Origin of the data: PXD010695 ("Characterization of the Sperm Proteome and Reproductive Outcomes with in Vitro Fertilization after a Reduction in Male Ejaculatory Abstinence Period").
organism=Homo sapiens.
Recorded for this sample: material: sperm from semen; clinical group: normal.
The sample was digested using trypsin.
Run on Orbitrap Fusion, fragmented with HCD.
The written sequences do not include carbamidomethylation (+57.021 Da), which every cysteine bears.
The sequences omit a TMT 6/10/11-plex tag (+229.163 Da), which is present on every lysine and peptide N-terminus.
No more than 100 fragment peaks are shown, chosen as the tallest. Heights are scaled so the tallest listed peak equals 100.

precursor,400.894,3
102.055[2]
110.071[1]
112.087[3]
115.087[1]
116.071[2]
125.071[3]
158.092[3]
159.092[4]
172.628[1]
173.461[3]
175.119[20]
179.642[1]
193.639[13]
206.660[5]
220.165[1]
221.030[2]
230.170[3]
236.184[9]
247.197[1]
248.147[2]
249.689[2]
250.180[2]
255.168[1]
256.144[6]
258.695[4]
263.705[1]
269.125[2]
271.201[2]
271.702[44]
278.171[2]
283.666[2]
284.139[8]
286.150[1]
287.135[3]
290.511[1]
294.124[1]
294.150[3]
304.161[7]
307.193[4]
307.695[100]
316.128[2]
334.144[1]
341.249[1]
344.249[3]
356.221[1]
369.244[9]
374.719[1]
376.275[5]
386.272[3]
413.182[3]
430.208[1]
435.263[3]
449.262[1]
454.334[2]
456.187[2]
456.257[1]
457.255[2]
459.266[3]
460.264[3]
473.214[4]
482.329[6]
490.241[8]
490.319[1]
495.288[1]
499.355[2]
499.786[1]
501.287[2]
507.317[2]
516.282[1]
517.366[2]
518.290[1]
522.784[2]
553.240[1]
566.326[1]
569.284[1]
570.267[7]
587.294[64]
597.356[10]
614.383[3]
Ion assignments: 175.119 (y1 +R) | 304.161 (y2 +E) | 490.241 (y3 +W) | 587.294 (y4 +P) | 294.150 (y4++) | 386.272 (b1 +R) | 193.639 (b1++) | 499.355 (b2 +L) | 250.180 (b2++) | 614.383 (b3 +D) | 307.695 (b3++) | 356.221 (b4++ +P) | 449.262 (b5++ +W) | 158.092 (y1-NH3) | 286.150 (y2-H2O) | 287.135 (y2-NH3) | 473.214 (y3-NH3) | 569.284 (y4-H2O) | 570.267 (y4-NH3) | 482.329 (b2-NH3) | 597.356 (b3-NH3) | 256.144 (internal PW-CO) | 284.139 (internal PW) | 316.128 (internal WE) | 413.182 (internal PWE) | 102.055 (immonium E) | 112.087 (immonium R-NH3) | 159.092 (immonium W) | 230.170 (cleaved tag)
Interpretation: RLDPWER (0.99)
PTMs: only the fixed ones; Theoretical neutral mass: 1199.6614 Da; Share of listed intensity explained: 65%; Bonds covered: 6 of 6; Measured neutral mass: 1199.660 Da; Order not shown by the fragments: none